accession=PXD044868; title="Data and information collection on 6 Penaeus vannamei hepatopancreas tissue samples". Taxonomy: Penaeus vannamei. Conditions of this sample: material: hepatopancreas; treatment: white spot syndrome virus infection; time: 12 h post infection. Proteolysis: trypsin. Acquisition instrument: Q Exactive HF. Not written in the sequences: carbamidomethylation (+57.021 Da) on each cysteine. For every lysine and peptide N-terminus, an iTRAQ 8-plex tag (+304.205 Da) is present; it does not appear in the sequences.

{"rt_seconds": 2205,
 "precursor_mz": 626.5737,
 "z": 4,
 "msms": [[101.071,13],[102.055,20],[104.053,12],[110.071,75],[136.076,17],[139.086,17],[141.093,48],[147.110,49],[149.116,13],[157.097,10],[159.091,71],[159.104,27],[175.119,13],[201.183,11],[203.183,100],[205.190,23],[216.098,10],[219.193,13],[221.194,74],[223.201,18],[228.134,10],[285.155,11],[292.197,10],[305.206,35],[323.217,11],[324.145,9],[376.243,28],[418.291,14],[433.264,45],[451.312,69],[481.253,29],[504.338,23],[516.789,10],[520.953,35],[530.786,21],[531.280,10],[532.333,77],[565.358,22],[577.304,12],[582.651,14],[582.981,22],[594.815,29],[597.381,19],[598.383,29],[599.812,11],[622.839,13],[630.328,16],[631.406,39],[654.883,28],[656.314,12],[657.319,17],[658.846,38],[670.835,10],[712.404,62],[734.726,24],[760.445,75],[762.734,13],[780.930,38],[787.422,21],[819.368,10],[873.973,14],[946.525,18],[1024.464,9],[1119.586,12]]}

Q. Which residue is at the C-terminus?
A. The residue is lysine (K).

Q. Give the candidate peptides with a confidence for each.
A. IHYENVQAGMESQFNK
How sure: 99%

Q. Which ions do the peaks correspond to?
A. 451.31: y1+, 565.36: y2+, 418.29: b1+, 481.25: b5++, 530.79: b6++, 594.82: b7++, 630.33: b8++, 658.85: b9++, 101.07: immonium Q, 102.06: immonium E, 104.05: immonium M, 110.07: immonium H, 136.08: immonium Y

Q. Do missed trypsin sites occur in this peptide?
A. It has none.